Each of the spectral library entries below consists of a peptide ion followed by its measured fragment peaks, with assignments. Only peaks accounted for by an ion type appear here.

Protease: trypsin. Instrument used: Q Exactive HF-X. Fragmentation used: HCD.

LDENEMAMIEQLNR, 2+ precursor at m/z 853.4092
    102.057(6.7) "E immonium"
    175.122(16.2) "y1"
    201.126(20.9) "a2"
    216.102(5.5) "int. EN-CO"
    226.086(11.2) "int. EN-H2O"
    229.122(38.0) "b2"
    243.137(13.1) "int. IE"
    244.096(24.3) "int. EN"
    245.078(12.2) "int. DE"
    289.167(24.0) "y2"
    355.129(9.4) "int. ENE-H2O"
    358.166(17.1) "b3"
    359.125(11.8) "int. DEN"
    373.140(11.2) "int. ENE"
    375.138(12.0) "int. NEM"
    402.252(17.9) "y3"
    455.181(6.7) "b4-NH3"
    488.166(16.4) "int. DENE"
    530.312(33.2) "y4"
    583.250(6.0) "b5-H2O"
    584.232(13.0) "b5-NH3"
    601.254(20.8) "b5"
    659.357(67.2) "y5"
    715.267(6.0) "b6-NH3"
    732.302(5.0) "b6"
    772.443(61.7) "y6"
    786.305(7.4) "b7-NH3"
    803.332(5.7) "b7"
    903.485(81.4) "y7"
    974.522(100.0) "y8"
    1105.565(72.6) "y9"
    1234.618(20.9) "y10"
Confidence: confident